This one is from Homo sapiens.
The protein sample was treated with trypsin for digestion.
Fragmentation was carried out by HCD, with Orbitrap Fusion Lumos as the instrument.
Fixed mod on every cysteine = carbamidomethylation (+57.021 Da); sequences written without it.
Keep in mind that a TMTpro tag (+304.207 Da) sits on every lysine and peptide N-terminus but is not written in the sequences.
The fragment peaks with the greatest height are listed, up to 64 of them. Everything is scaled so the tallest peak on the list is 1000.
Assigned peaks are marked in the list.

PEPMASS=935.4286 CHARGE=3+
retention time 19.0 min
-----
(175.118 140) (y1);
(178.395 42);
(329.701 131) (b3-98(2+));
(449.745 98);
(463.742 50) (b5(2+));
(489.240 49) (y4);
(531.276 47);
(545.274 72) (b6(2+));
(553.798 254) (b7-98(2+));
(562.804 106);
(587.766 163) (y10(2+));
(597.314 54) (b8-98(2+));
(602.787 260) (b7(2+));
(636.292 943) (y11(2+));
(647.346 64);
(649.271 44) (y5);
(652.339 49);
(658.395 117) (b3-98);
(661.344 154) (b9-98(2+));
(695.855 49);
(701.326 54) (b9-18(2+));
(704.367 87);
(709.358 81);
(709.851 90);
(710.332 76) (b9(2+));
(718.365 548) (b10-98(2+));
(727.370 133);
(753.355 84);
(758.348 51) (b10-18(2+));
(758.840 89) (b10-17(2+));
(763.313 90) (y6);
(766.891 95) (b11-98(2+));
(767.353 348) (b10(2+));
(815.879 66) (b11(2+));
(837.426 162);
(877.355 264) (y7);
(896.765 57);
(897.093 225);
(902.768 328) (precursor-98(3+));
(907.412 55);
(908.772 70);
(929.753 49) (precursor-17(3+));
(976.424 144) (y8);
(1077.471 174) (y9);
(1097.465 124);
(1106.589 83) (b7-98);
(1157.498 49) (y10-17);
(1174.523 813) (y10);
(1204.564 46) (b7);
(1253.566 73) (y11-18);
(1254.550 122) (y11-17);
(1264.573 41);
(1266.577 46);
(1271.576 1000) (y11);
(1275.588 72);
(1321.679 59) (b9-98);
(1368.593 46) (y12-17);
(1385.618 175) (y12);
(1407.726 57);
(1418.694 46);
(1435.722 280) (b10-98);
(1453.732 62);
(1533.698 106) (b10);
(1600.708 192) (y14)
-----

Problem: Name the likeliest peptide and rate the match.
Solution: RQS(+79.97)GLYDSQNPPTVNNCAQDR (99%)

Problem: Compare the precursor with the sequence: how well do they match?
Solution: Expected m/z 935.4296; deviation -1.1 ppm.